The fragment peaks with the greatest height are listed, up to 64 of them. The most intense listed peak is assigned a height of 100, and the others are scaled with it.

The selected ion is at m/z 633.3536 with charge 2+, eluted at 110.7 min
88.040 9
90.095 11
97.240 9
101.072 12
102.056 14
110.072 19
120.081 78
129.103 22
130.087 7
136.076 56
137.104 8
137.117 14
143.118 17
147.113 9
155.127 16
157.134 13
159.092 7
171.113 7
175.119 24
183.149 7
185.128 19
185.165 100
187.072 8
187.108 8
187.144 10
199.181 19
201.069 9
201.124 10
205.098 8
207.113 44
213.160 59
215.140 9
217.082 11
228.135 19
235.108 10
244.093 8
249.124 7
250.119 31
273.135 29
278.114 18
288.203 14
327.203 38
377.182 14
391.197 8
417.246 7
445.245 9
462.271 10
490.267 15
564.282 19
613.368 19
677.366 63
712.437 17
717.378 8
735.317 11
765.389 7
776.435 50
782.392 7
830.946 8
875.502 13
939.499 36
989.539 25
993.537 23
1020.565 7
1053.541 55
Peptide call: VLNYVLM(ox)Q(deam)LR
Estimated probability: 0.99
Also possible: n/a
Mods: oxidation on M7 and deamidation on Q8; Elemental formula: C57H96N14O16S; Theoretical neutral mass: 1264.6849 Da; Precursor error: +6.1 ppm; Explained intensity: 56%; Bond coverage: 8 of 9; From protein: Ran GTPase-activating protein (RanGAP, Q9VIW3); Observed mass: 1264.693 Da
Labelled peaks:
88.040 9 ?
90.095 11 ?
97.240 9 ?
101.072 12 ?
102.056 14 ?
110.072 19 ?
120.081 78 ?
129.103 22 ?
130.087 7 ?
136.076 56 imm. Y
137.104 8 ?
137.117 14 ?
143.118 17 ?
147.113 9 ?
155.127 16 ?
157.134 13 ?
159.092 7 ?
171.113 7 ?
175.119 24 y1
183.149 7 ?
185.128 19 ?
185.165 100 a2
187.072 8 ?
187.108 8 ?
187.144 10 ?
199.181 19 ?
201.069 9 ?
201.124 10 ?
205.098 8 ?
207.113 44 ?
213.160 59 b2
215.140 9 ?
217.082 11 ?
228.135 19 int(LN)
235.108 10 ?
244.093 8 ?
249.124 7 ?
250.119 31 int(NY-CO)
273.135 29 ?
278.114 18 int(NY)
288.203 14 y2
327.203 38 b3
377.182 14 int(NYV)
391.197 8 int(LNY)
417.246 7 y3
445.245 9 ?
462.271 10 a4
490.267 15 b4
564.282 19 y4
613.368 19 y5-CH4SO
677.366 63 y5
712.437 17 y6-CH4SO
717.378 8 ?
735.317 11 ?
765.389 7 ?
776.435 50 y6
782.392 7 ?
830.946 8 ?
875.502 13 y7-CH4SO
939.499 36 y7
989.539 25 y8-CH4SO
993.537 23 ?
1020.565 7 ?
1053.541 55 y8

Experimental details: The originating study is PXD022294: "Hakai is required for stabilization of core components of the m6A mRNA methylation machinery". Sample origin: Drosophila melanogaster. The study asks how the E3 ubiquitin ligase Hakai contributes to the m6A mRNA methyltransferase complex in Drosophila S2R+ cells. Proteome analyses compared Hakai-depleted cells with lacZ dsRNA control cells using SILAC forward and reverse label swaps, and label-free proteomes were acquired for control knockdowns. Sample conditions: strain: S2R+; material: cells; silac mix: Hakai knockdown (heavy) vs lacZ control knockdown (light), forward. The digestion used trypsin. Setup: Q Exactive Plus, HCD.